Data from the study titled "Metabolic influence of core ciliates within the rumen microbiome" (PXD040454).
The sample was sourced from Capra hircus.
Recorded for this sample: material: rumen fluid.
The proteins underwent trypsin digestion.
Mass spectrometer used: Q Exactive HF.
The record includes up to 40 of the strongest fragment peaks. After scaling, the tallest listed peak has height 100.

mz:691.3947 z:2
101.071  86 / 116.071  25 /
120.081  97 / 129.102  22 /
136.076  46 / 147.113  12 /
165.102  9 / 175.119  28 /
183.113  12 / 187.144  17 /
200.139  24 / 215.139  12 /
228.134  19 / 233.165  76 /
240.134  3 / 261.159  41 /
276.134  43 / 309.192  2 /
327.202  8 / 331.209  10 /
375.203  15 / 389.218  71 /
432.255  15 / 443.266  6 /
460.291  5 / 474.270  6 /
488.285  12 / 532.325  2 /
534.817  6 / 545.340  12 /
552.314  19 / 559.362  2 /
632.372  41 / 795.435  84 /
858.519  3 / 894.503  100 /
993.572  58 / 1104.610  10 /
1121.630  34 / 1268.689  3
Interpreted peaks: 175.12 y1; 331.21 y3; 432.26 y4; 545.34 y5; 632.37 y6; 795.44 y7; 894.50 y8; 993.57 y9; 1121.63 y10; 1268.69 y11; 261.16 b2; 389.22 b3; 488.29 b4; 1104.61 y10-NH3; 552.31 y10-H2O 2+; 233.17 a2; 460.29 a4; 187.14 internal LT-CO; 200.14 internal QV-CO; 215.14 internal LT; 228.13 internal QV; 276.13 internal FQ; 327.20 internal QVV; 375.20 internal FQV; 474.27 internal FQVV; 101.07 immonium Q; 120.08 immonium F; 136.08 immonium Y
ID: IFQVVYSLTGVR (99%)
Modifications: none; Formula: C65H104N16O17; Calculated mass: 1380.7765 Da; Intensity explained: 90%; Stretches of unproven order: G10-V11